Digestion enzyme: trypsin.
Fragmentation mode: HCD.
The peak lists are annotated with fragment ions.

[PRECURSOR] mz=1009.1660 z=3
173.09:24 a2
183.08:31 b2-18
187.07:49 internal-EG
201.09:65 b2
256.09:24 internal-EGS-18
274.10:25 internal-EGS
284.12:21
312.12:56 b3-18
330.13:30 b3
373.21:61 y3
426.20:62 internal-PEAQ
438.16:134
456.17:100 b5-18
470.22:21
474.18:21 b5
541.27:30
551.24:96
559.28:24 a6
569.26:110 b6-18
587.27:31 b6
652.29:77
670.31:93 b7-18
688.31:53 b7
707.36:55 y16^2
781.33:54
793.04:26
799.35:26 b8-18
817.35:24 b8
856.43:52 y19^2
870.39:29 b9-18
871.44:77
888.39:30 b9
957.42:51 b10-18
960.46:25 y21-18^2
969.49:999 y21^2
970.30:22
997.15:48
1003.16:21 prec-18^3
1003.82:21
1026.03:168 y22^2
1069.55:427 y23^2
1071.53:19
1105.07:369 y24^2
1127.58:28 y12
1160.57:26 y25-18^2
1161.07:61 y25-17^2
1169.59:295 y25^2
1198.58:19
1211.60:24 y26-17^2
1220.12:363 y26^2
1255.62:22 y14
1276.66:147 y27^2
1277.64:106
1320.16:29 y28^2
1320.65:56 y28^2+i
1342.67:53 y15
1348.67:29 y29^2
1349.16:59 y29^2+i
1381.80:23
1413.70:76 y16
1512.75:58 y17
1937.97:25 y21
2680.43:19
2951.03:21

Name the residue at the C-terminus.
Lysine, written K.

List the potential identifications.
1. EAEGSLTEASLPEAQVASGAGAGAPRASSPEK - 99%

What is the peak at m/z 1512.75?
The peak at m/z 1512.75 is assigned to y17, which represents the last 17 residues (VASGAGAGAPRASSPEK), charge 1+.